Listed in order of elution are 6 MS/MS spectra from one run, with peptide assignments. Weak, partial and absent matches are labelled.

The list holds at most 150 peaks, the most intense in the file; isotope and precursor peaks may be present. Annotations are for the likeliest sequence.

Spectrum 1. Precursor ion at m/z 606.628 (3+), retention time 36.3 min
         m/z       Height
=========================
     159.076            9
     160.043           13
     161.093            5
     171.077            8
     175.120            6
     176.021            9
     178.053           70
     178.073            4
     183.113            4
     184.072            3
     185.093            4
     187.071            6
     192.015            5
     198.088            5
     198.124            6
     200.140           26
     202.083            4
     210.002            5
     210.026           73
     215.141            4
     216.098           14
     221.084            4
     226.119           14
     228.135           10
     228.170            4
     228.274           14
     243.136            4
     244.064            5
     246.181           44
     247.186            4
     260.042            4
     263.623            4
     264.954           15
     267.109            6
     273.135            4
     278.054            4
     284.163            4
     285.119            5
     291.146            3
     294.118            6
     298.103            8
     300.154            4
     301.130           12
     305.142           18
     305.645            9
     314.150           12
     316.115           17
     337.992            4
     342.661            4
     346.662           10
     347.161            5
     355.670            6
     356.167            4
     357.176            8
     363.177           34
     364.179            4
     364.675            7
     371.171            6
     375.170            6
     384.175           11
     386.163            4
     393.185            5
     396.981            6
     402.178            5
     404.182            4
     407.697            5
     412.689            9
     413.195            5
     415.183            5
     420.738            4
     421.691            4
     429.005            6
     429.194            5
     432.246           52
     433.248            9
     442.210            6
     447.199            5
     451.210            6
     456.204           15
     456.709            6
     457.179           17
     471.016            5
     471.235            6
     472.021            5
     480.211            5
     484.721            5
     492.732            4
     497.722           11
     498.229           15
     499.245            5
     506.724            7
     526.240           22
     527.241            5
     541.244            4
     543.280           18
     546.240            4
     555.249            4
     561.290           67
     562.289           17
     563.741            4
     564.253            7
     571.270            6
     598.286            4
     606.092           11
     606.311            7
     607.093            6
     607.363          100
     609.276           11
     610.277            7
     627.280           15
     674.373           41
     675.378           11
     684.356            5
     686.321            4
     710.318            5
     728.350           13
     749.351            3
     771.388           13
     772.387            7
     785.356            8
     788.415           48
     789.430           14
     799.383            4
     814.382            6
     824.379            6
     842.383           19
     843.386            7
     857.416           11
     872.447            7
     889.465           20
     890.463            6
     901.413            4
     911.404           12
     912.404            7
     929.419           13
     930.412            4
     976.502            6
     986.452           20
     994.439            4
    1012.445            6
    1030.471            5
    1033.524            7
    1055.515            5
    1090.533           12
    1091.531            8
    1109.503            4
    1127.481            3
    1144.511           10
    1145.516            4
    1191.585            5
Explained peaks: 159.076 is TG internal, 184.072 is GGS-H2O internal, 187.071 is EG internal, 198.088 is TN-H2O internal, 198.124 is a2, 200.140 is NI-CO internal, 202.083 is GGS internal, 215.141 is IE-CO internal, 216.098 is TN internal, 226.119 is b2, 228.135 is NI internal, 228.170 is y2-H2O, 243.136 is IE internal, 246.181 is y2, 247.186 is y2 M+1, 263.623 is b4++, 273.135 is HY-CO internal, 298.103 is EGE-H2O internal, 300.154 is IEG internal, 301.130 is HY internal, 305.142 is b5-H2O++, 305.645 is b5-H2O++ M+1, 314.150 is b5++, 316.115 is EGE internal, 355.670 is b6-H2O++, 357.176 is NIE internal, 363.177 is b3, 364.179 is b3 M+1, 364.675 is b6++, 384.175 is b7-H2O++, 393.185 is b7++, 402.178 is HYT internal, 412.689 is b8-H2O++, 413.195 is b8-H2O++ M+1, 415.183 is EGEV internal, 421.691 is b8++, 432.246 is y4, 433.248 is y4 M+1, 456.204 is b9-H2O++, 456.709 is b9-H2O++ M+1, 506.724 is b10-H2O++, 526.240 is b4, 527.241 is b4 M+1, 543.280 is y5-H2O, 561.290 is y5, 562.289 is y5 M+1, 563.741 is b11-H2O++, 564.253 is b11-NH3++, 609.276 is b5-H2O, 610.277 is b5-H2O M+1, 627.280 is b5, 674.373 is y6, 675.378 is y6 M+1, 710.318 is b6-H2O, 728.350 is b6, 771.388 is y7-NH3, 772.387 is y7-NH3 M+1, 785.356 is b7, 788.415 is y7, 814.382 is a8, 824.379 is b8-H2O, 842.383 is b8, 843.386 is b8 M+1, 872.447 is y8-NH3, 889.465 is y8, 890.463 is y8 M+1, 901.413 is a9, 911.404 is b9-H2O, 912.404 is b9-H2O M+1, 929.419 is b9, 976.502 is y9, 1012.445 is b10-H2O, 1030.471 is b10, 1033.524 is y10, 1090.533 is y11, 1091.531 is y11 M+1, 1127.481 is b11-NH3, 1144.511 is b11, 1145.516 is b11 M+1, 1191.585 is y12
Best hit: PQHYTTGGSTNIEGEVK (99%)
Molecular formula: C77H120N22O29

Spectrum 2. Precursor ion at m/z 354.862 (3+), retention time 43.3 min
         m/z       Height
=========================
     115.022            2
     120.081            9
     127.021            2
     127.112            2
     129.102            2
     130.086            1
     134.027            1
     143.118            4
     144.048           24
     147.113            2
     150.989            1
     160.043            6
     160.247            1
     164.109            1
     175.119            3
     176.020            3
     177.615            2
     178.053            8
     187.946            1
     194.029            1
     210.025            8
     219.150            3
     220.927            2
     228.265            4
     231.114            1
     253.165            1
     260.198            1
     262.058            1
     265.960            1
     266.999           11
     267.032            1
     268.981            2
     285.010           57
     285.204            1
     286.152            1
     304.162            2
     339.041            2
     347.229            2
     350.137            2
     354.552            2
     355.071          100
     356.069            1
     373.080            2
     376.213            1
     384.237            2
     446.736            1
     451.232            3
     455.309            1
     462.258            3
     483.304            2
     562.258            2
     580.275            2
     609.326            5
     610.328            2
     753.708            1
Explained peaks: 120.081 is F immonium, 143.118 is a1, 164.109 is b2++, 175.119 is y1, 286.152 is y2-H2O, 304.162 is y2, 384.237 is b3, 446.736 is y7++, 451.232 is y3, 455.309 is a4, 483.304 is b4, 562.258 is y4-H2O, 580.275 is y4
Best hit: (+57.02)-LRGVEFER (70%)

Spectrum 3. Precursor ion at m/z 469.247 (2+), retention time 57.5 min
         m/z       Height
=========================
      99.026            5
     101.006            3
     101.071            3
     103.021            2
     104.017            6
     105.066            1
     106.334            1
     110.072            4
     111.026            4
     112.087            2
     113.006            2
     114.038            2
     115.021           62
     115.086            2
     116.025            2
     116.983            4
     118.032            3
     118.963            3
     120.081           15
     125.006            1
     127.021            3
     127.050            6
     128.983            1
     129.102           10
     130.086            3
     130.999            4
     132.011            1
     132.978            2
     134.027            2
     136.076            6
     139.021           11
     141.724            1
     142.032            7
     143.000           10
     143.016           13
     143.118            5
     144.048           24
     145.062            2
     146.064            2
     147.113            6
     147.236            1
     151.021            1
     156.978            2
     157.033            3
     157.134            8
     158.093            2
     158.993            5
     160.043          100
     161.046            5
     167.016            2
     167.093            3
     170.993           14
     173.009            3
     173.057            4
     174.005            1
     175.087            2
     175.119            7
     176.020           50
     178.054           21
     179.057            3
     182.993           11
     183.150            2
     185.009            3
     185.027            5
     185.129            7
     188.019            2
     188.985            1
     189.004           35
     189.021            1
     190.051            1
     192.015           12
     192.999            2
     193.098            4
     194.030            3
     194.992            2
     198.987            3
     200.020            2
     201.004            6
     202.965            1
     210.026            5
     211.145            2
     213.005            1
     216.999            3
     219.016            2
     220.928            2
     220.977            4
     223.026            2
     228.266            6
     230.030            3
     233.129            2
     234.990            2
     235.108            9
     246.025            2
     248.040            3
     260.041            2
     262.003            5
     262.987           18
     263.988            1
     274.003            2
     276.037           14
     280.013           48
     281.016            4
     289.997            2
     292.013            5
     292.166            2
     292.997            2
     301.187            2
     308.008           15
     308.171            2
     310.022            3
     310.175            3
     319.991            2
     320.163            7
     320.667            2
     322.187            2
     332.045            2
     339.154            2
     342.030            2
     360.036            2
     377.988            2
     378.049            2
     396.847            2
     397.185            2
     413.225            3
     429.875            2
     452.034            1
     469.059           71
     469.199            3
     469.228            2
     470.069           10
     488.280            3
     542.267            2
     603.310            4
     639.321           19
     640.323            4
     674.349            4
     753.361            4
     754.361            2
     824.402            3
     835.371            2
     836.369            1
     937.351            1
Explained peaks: 110.072 is H immonium, 112.087 is R-NH3 immonium, 157.134 is a2, 158.093 is y1-NH3, 175.119 is y1, 185.129 is b2, 320.163 is y5++, 320.667 is y5++ M+1, 413.225 is y3, 542.267 is y4, 639.321 is y5, 640.323 is y5 M+1, 753.361 is y6, 754.361 is y6 M+1, 824.402 is y7
Best hit: LANPETHR (80%)

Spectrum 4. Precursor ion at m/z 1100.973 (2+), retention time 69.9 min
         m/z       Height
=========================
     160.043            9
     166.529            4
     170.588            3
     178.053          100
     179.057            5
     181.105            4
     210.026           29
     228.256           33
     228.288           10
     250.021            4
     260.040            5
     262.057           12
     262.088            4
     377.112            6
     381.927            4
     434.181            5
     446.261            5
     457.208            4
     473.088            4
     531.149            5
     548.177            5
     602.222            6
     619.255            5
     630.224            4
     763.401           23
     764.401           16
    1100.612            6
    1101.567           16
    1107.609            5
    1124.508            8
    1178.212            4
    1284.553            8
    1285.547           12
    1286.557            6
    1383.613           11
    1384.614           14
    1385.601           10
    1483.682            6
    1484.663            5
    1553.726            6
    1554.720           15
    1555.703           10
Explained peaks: 262.088 is b2, 377.112 is b3, 446.261 is y4, 531.149 is b5-NH3, 548.177 is b5, 630.224 is b6-NH3, 763.401 is y7, 764.401 is y7 M+1, 1124.508 is y10, 1284.553 is y11, 1285.547 is y11 M+1, 1286.557 is y11 M+2, 1383.613 is y12, 1384.614 is y12 M+1, 1553.726 is y14, 1554.720 is y14 M+1
Best hit: C(+57.02)TDNGVAVVC(+57.02)SC(+57.02)NPGYDLAK via the M+1 peak (45%); else C(+57.02)TDN(+0.98)GVAVVC(+57.02)SC(+57.02)NPGYDLAK (40%)
Deamidation and a 13C precursor both add about 1 Da.

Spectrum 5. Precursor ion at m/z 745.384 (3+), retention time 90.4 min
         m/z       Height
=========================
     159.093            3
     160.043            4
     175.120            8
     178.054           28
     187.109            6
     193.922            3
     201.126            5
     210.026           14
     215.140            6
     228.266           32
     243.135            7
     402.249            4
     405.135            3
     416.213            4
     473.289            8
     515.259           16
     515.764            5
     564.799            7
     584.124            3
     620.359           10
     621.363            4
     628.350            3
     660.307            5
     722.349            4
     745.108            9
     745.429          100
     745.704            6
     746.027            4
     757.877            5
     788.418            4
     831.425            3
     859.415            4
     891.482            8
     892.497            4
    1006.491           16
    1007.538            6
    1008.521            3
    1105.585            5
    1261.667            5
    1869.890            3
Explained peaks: 175.120 is y1, 215.140 is a2, 243.135 is b2, 402.249 is y4, 473.289 is y5, 515.259 is b9++, 515.764 is b9++ M+1, 564.799 is b10++, 620.359 is y6, 621.363 is y6 M+1, 722.349 is b6, 757.877 is b14++, 859.415 is b7, 891.482 is y9, 1006.491 is y10, 1105.585 is y11, 1261.667 is y13
Best hit: LELNHDHLGVVDGDVFAGLGR via the M+1 peak (99%)
Molecular formula: C98H153N29O31 | Protein match: Platelet glycoprotein V (LOC112467774, A0A6J1RDK8)

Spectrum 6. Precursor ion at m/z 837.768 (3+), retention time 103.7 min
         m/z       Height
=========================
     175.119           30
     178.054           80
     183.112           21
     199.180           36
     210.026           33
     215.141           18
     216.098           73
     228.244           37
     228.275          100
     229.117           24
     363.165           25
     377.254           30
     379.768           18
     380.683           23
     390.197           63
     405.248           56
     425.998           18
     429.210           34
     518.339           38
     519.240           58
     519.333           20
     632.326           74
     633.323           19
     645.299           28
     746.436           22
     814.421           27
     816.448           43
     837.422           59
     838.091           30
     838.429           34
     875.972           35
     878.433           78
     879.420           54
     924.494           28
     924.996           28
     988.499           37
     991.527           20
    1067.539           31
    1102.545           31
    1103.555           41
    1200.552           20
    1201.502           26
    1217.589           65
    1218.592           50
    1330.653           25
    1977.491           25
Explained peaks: 216.098 is b2, 363.165 is b3, 390.197 is y3, 405.248 is PPPI internal, 519.240 is y4, 632.326 is y5, 633.323 is y5 M+1, 645.299 is b6-H2O, 816.448 is y7, 875.972 is y16++, 924.494 is y17++, 924.996 is y17++ M+1, 988.499 is y9, 1067.539 is b10, 1102.545 is y10, 1103.555 is y10 M+1, 1200.552 is y11-NH3, 1217.589 is y11, 1218.592 is y11 M+1, 1330.653 is y12
Best hit: TNFQATPPPILIDNGDAILENEK via the M+1 peak (99%)
Molecular formula: C111H176N28O38 | Protein match: Chloride intracellular channel exc-4 (LOC112458516, A0A6J1Q9E3)

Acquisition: Organism: Temnothorax nylanderi. The study asks how the cestode Anomotaenia brevis changes its ant intermediate host Temnothorax nylanderi, which lives longer and changes behaviour and colour when infected. Haemolymph proteomes of infected ants and uninfected ants were compared to find parasite-secreted proteins and shifts in host proteins. The proteins were cleaved with trypsin. Instrument: Q Exactive HF; fragmentation: HCD.